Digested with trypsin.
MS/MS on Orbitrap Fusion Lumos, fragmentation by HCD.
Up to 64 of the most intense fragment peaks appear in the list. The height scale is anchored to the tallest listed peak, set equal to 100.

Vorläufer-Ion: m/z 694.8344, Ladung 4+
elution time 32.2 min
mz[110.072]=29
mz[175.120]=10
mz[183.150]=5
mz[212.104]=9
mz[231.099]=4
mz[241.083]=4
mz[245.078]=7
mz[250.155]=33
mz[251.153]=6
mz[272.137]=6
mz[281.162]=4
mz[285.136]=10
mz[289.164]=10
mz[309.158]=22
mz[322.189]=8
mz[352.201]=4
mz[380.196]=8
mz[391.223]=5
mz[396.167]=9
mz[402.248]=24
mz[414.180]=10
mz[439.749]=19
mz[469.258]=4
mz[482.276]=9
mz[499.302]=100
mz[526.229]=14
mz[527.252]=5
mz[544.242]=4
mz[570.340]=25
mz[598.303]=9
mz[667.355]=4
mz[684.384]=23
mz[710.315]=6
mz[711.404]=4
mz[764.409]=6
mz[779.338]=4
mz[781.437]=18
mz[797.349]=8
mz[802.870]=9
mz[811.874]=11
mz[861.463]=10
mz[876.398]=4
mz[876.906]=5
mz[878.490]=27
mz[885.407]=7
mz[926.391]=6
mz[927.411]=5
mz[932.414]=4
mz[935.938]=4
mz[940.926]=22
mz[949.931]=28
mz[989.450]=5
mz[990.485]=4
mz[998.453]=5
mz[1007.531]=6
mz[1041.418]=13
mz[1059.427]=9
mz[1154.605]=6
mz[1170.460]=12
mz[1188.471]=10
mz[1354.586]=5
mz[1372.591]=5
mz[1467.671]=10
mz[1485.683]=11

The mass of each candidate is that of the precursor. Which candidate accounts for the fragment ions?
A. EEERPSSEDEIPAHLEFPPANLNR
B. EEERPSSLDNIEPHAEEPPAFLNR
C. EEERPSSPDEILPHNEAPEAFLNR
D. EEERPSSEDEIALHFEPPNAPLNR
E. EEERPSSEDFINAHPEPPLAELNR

Best fit: D

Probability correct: 99%
Peaks accounted for: Imm-H at 110.07; y1 at 175.12; internal-PN at 212.10; a2 at 231.10; b2-18 at 241.08; internal-ED at 245.08; y4^2 at 250.16; internal-LH at 251.15; y2-17 at 272.14; internal-HF at 285.14; y2 at 289.16; internal-PPN at 309.16; internal-ALH at 322.19; internal-PPNA at 380.20; y7^2 at 391.22; internal-HFE-18 at 396.17; y3 at 402.25; internal-HFE at 414.18; y8^2 at 439.75; internal-ALHF at 469.26; y4-17 at 482.28; y4 at 499.30; b4-18 at 526.23; b4 at 544.24; y5 at 570.34; y6-17 at 667.36; y6 at 684.38; b6-18 at 710.32; y7-17 at 764.41; y7 at 781.44; b7-18 at 797.35; b14-18^2 at 802.87; b14^2 at 811.87; y8-17 at 861.46; b15-18^2 at 876.40; b15-18^2 iso1 at 876.91; y8 at 878.49; b15^2 at 885.41; b8-18 at 926.39; b16-18^2 at 940.93; b16^2 at 949.93; b17-18^2 at 989.45; b17^2 at 998.45; y9 at 1007.53; b9-18 at 1041.42; b9 at 1059.43; y10 at 1154.61; b10-18 at 1170.46; b10 at 1188.47; b12-18 at 1354.59; b12 at 1372.59; b13-18 at 1467.67; b13 at 1485.68